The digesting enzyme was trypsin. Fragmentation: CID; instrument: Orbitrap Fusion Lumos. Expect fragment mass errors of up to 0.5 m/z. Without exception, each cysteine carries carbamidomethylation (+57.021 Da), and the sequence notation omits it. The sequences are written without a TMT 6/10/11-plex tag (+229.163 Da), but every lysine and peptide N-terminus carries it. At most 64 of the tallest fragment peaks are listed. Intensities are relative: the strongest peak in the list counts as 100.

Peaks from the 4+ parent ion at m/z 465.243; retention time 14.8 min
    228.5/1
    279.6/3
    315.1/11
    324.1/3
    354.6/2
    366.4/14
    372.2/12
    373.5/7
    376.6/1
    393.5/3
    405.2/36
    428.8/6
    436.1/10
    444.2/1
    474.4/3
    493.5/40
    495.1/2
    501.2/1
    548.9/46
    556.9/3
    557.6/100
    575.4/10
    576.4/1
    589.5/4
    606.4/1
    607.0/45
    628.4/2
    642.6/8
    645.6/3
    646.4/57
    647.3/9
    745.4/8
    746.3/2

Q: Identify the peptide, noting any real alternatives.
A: DETAVQDYHGHK, probability 99%

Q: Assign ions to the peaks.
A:
m/z 557.6: y7(2+)
m/z 646.4: b4
m/z 607.0: y8(2+)
m/z 493.5: y6(2+)
m/z 405.2: y8(3+)
m/z 372.2: y7(3+)
m/z 575.4: b3
m/z 436.1: y5(2+)
m/z 647.3: b4 iso1
m/z 642.6: y9(2+)
m/z 745.4: b5
m/z 474.4: b2
m/z 628.4: b4-18
m/z 746.3: b5 iso1
m/z 576.4: b3 iso1

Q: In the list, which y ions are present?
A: y5, y6, y7, y8 and y9.

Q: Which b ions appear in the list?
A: b2, b3, b4 and b5.